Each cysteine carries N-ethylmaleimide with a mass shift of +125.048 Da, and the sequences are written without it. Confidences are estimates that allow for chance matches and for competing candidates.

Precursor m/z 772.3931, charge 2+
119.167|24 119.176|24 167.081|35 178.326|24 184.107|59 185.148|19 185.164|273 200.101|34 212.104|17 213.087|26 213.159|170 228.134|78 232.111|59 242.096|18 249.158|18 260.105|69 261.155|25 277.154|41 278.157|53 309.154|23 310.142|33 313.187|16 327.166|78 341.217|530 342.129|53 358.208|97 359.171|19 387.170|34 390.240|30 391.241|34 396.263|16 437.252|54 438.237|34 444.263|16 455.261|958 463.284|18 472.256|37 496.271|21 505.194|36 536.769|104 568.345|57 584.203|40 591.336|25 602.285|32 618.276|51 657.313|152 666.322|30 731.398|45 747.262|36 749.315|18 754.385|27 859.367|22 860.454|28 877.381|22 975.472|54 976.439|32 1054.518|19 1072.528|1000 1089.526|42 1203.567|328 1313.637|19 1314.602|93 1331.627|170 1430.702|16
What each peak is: y2 at 261.155; y3 at 358.208; y4 at 455.261; y5 at 568.345; y6 at 731.398; y7 at 860.454; y8 at 975.472; y9 at 1072.528; y9(2+) at 536.769; y10 at 1203.567; y10(2+) at 602.285; y11 at 1331.627; y11(2+) at 666.322; y12 at 1430.702; b2 at 213.159; b3 at 341.217; b4 at 472.256; b8 at 976.439; b9 at 1089.526; y4-H2O at 437.252; y4-NH3 at 438.237; y9-H2O at 1054.518; y11-NH3 at 1314.602; y11-H2O(2+) at 657.313; a2 at 185.164; a4 at 444.263; int(PN-CO) at 184.107; int(PN) at 212.104; int(PD) at 213.087; int(VQ) at 228.134; int(QM-CO) at 232.111; int(YL-CO) at 249.158; int(QM) at 260.105; int(YL) at 277.154; int(PPN) at 309.154; int(PDE) at 342.129; int(VQM) at 359.171; int(PDEY) at 505.194; int(PDEYL) at 618.276
Interpretation: IVQMPDEYLPPNK, secure
Modifications: none | Molecular formula: C70H110N16O21S | Intensity explained: 87% | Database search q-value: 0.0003 | Neutral mass: 1542.772 Da

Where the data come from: The study covers Yarrowia lipolytica and Rhodotorula toruloides. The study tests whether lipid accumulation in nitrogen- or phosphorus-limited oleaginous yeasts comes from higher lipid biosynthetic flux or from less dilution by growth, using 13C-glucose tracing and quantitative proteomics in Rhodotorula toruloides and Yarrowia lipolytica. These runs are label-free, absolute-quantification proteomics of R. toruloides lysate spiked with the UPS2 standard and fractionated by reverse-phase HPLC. Conditions of this sample: strain: IFO0880; material: cells; method: label-free data-dependent acquisition, Orbitrap Fusion Lumos. Protein digestion was performed with trypsin. Fragmentation method: HCD.